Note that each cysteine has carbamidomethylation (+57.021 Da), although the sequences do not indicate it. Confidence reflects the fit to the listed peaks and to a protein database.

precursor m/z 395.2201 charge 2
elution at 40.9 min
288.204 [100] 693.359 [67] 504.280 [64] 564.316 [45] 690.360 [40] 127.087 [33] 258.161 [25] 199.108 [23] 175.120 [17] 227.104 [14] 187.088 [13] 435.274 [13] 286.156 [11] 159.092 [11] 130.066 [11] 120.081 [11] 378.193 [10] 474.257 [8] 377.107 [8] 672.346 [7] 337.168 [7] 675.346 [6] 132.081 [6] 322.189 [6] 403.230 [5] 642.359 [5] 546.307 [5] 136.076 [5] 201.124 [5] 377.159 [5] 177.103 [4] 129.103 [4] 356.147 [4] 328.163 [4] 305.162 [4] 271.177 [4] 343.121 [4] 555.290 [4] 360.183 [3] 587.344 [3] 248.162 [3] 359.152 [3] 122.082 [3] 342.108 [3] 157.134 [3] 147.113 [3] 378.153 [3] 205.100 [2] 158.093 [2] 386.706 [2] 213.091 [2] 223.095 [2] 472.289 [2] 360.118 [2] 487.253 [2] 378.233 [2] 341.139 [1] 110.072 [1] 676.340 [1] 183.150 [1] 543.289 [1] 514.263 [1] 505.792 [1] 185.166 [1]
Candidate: VWTDLR (99%)
PTMs: none | Formula: C36H56N10O10 | Stretches of unproven order: none
Peak labels: y2 288.20, y4 504.28, y5 690.36, a2 258.16, y1 175.12, b2 286.16, immonium W 159.09, y5-H2O 672.35, y5-NH3 2+ 337.17, y3 403.23, y2-NH3 271.18, y1-NH3 158.09, precursor-NH3 2+ 386.71, y4-NH3 487.25

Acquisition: The sample originates from Homo sapiens. The peptides result from digestion with trypsin. Fragmented by HCD.